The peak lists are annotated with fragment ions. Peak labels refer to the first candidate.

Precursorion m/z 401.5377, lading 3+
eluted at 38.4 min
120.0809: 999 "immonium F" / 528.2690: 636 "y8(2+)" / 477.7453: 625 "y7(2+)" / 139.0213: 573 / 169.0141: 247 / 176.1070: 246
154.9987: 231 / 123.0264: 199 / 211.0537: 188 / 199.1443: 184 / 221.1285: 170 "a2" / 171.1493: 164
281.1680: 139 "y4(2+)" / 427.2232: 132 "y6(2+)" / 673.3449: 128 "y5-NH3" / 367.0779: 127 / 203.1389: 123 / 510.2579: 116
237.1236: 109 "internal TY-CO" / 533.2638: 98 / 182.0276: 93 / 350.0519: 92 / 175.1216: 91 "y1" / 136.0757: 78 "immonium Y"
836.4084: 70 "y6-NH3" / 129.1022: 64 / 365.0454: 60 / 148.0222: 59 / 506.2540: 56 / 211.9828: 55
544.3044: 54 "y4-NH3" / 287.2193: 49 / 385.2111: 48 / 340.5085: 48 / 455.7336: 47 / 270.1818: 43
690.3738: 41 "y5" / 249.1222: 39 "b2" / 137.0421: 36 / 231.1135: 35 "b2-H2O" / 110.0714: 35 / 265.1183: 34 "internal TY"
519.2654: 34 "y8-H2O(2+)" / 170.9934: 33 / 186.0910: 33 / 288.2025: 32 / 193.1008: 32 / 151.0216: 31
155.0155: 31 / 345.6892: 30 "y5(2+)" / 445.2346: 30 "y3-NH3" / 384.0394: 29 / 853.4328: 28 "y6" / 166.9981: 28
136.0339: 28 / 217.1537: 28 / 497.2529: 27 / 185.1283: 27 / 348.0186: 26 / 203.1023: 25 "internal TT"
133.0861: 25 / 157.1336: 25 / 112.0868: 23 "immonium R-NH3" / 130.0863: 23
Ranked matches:
1. FTTYEVRMR (prob. 99%)
Elemental formula: C53H83N15O15S
Monoisotopic mass: 1201.5914 Da
Share of listed intensity explained: 49%
Backbone bonds with an ion: 6 of 8
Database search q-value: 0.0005
Taxon: Homo sapiens
Measured neutral mass: 1201.591 Da

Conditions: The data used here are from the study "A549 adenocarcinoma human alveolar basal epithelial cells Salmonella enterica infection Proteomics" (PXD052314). The study covers Escherichia coli and Homo sapiens. Conditions of this sample: strain: A549; material: cells. No digest: the peptides were measured without adding a protease. Setup: Orbitrap Exploris 480, HCD.